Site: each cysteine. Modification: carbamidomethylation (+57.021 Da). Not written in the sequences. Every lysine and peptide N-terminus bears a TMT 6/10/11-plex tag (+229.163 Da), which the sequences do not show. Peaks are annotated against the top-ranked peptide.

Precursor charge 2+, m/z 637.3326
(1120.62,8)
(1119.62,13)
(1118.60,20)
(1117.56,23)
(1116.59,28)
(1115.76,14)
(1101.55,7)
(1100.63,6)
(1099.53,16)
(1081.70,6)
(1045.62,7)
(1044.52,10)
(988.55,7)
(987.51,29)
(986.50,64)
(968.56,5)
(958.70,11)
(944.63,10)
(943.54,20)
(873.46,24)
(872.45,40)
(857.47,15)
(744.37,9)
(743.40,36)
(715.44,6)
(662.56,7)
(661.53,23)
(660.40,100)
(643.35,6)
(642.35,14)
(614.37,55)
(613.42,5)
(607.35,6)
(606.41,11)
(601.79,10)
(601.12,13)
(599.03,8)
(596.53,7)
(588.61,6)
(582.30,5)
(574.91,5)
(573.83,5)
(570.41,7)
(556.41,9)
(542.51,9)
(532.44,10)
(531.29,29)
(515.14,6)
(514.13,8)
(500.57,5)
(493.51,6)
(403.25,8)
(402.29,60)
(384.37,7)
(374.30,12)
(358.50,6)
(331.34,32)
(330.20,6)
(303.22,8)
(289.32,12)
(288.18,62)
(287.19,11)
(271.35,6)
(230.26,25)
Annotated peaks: 288.18 (y2 +LR), 531.29 (y4 +NE), 660.40 (y5 +E), 872.45 (y7 +PD), 943.54 (y8 +A), 331.34 (b1 +T), 402.29 (b2 +A), 614.37 (b4 +PD), 743.40 (b5 +E), 857.47 (b6 +N), 986.50 (b7 +E), 1099.53 (b8 +L), 642.35 (y5-H2O), 384.37 (b2-H2O), 968.56 (b7-H2O), 1081.70 (b8-H2O), 303.22 (a1), 374.30 (a2), 715.44 (a5), 403.25 (b2 M+1), 532.44 (y4 M+1), 661.53 (y5 M+1), 744.37 (b5 M+1), 873.46 (y7 M+1), 944.63 (y8 M+1), 987.51 (b7 M+1), 1100.63 (b8 M+1)
Leading candidate: TAPDENELR
How sure: very strong, 99%
Modifications: only the fixed ones
Formula: C50[13C]4H89N14[15N]O20
Mass error: -0.5 ppm
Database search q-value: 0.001
Precursor neutral mass: 1272.651 Da
Residues whose order the peaks leave open: P3-D4

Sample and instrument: The sample material stems from Pelagomonas calceolata. Recorded for this sample: strain: CCMP1756; material: cells; medium: Aquil synthetic seawater; mixed conditions: iron replete, deplete and resupply at high and low light, day and night, plus pooled reference; fraction: 4. Proteins were digested with trypsin. Spectra from LTQ Orbitrap Velos, fragmentation method CID. The fragment scans are low resolution (about ±0.5 m/z).